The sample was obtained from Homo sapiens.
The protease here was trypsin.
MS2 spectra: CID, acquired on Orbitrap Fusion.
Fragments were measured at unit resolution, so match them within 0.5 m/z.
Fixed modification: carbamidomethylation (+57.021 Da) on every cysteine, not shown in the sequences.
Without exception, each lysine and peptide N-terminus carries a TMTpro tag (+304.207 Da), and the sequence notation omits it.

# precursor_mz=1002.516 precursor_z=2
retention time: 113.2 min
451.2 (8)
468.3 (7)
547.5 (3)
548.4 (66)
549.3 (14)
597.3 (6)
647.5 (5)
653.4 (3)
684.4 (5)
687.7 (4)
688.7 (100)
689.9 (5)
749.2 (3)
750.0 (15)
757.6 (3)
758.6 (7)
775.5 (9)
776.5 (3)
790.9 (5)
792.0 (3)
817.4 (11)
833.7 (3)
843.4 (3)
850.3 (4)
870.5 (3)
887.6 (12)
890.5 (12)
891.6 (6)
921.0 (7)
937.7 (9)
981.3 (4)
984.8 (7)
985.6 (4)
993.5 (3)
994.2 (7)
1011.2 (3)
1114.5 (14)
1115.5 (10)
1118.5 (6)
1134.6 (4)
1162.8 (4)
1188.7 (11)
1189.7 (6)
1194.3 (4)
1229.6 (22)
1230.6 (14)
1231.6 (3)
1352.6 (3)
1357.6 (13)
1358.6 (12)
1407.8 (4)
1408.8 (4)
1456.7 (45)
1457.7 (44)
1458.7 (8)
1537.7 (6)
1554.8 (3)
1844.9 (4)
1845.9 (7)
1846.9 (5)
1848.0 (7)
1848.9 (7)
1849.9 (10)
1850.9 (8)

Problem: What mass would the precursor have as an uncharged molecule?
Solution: Multiplying (m/z − 1.00728) by 2 gives a neutral mass of 2003.017 Da.

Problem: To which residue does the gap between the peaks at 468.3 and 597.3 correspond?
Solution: Gap of 129.0 observed, consistent with residue mass 129.0 for glutamate (E).

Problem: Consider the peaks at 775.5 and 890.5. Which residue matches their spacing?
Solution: Taking the difference yields 115.0, in agreement with aspartate (D), residue mass 115.0.

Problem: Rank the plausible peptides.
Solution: {"YESWEDDQVPK": "almost certain, 99%"}

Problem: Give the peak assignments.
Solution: 451.2 y1, 468.3 b1, 548.4 y2, 549.3 y2 iso1, 597.3 b2, 647.5 y3, 684.4 b3, 757.6 y4-H2O, 758.6 y4-NH3, 775.5 y4, 776.5 y4 iso1, 870.5 b4, 890.5 y5, 891.6 y5 iso1, 993.5 prec-H2O 2+, 1114.5 b6, 1115.5 b6 iso1, 1134.6 y7, 1229.6 b7, 1230.6 b7 iso1, 1357.6 b8, 1358.6 b8 iso1, 1407.8 y9, 1408.8 y9 iso1, 1456.7 b9, 1457.7 b9 iso1

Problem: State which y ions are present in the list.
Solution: y1, y2, y3, y4, y5, y7 and y9.

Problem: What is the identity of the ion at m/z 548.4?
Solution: That's y2 at m/z 548.4, in other words the last 2 residues (PK), charge 1+.

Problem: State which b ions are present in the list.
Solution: b1, b2, b3, b4, b6, b7, b8 and b9.